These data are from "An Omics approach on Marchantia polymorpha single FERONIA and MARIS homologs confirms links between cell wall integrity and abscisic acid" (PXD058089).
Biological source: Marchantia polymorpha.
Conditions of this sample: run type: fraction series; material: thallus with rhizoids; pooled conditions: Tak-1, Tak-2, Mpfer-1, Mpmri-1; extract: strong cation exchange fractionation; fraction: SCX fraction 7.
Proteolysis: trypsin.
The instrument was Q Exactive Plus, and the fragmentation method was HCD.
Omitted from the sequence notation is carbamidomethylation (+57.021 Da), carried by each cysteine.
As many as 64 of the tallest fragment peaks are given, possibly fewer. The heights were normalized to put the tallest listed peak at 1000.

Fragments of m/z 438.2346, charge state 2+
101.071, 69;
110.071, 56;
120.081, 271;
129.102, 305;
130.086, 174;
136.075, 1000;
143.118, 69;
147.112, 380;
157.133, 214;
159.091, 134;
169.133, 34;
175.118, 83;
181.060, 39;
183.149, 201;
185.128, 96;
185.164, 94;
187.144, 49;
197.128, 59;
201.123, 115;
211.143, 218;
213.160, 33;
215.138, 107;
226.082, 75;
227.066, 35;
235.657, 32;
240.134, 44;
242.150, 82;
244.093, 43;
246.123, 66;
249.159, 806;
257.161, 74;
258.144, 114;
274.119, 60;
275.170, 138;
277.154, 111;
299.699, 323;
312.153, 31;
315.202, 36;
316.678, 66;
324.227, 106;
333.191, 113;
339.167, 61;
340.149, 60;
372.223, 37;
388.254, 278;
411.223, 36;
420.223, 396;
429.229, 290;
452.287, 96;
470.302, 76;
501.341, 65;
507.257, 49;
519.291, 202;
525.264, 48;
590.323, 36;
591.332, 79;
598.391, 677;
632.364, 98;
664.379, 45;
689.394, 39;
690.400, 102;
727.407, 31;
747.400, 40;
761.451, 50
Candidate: QDLVSWK (very high)
Modifications: none; Formula: C40H62N10O12; Precursor mass error: -0.3 ppm; Neutral mass: 874.455 Da
Identified fragments:
m/z 147.112: y1
m/z 333.191: y2
m/z 420.223: y3
m/z 519.291: y4
m/z 747.400: y6
m/z 244.093: b2
m/z 129.102: y1-H2O
m/z 130.086: y1-NH3
m/z 226.082: b2-H2O
m/z 227.066: b2-NH3
m/z 339.167: b3-H2O
m/z 340.149: b3-NH3
m/z 525.264: b5-H2O
m/z 101.071: a1
m/z 429.229: prec-H2O^2+
m/z 159.091: Imm-W
Likely co-fragmented peptide: AIVAFGPAK, 2+, precursor 437.26. Ions: b2 185.128, y3 315.202, y4 372.223, y7 689.394, b8 727.407